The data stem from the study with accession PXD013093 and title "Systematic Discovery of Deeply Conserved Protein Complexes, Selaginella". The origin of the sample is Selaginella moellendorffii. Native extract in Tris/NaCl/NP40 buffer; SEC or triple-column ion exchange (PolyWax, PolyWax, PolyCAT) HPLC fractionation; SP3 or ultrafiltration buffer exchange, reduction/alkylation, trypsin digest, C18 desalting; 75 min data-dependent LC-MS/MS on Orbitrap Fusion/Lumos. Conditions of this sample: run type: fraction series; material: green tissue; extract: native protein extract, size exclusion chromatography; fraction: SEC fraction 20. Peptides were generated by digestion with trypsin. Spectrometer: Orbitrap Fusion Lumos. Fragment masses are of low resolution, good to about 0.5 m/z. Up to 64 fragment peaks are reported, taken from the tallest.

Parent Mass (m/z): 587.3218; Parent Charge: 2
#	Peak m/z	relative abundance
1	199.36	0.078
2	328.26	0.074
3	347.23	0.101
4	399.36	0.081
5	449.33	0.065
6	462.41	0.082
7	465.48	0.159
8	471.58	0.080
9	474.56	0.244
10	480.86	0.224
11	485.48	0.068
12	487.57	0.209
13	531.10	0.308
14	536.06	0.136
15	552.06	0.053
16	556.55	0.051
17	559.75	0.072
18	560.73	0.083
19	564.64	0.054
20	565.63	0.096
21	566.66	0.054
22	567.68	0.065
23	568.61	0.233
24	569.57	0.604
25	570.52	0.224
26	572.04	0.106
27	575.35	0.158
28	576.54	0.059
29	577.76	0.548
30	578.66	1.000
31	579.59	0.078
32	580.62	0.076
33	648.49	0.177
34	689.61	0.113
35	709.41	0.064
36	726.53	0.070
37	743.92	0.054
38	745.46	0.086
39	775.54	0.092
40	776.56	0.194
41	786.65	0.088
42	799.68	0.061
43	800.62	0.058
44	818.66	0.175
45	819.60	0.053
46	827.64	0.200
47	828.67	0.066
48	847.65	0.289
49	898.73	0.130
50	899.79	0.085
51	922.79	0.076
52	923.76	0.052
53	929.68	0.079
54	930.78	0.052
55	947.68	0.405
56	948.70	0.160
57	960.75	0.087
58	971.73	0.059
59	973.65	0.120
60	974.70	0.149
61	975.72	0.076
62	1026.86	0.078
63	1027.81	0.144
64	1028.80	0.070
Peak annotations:
  199.36 a2
  462.41 y4
  474.56 y8^2
  485.48 b4
  531.10 y9^2
  556.55 a5
  578.66 precursor-18^2
  689.61 y6
  799.68 a7
  818.66 y7
  819.60 y7 M+1
  827.64 b7
  828.67 b7 M+1
  898.73 b8
  899.79 b8 M+1
  929.68 y8-18
  930.78 y8-18 M+1
  947.68 y8
  948.70 y8 M+1
  1027.81 b9
  1028.80 b9 M+1
Interpretation: ILEEVKDAEK, 99%
Molecular formula: C51H88N12O19
Precursor error: +0.2 ppm
Matched intensity: 39%
Backbone bonds with an ion: 8 of 9
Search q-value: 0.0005
From protein: Photosystem II 11 kDa protein (SELMODRAFT_77713, D8QT53)
Protein positions: 132-141
Species: Selaginella moellendorffii
Order not fixed by the main ion series: V5-K6